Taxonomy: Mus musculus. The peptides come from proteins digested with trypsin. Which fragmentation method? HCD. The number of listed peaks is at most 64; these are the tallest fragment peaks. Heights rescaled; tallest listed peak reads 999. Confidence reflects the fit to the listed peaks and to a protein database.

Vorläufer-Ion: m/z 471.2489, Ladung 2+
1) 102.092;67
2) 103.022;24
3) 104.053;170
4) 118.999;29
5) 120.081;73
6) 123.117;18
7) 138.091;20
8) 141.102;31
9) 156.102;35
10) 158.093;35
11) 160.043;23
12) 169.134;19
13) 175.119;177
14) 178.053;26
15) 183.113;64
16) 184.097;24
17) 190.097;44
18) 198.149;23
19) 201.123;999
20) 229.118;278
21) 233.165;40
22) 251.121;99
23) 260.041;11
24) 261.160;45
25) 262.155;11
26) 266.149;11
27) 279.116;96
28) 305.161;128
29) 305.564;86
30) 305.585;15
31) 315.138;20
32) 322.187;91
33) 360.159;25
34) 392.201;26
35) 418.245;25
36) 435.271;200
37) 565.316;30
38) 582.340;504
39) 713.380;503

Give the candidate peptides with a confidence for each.
#1 DLMFIFR	0.98

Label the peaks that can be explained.
imm. M 104.053, imm. F 120.081, y1-NH3 158.093, y1 175.119, a2 201.123, b2 229.118, internal FI-CO 233.165, internal MF-CO 251.121, internal FI 261.160, internal MF 279.116, y2-NH3 305.161, y2 322.187, b3 360.159, internal LMF 392.201, y3-NH3 418.245, y3 435.271, y4-NH3 565.316, y4 582.340, y5 713.380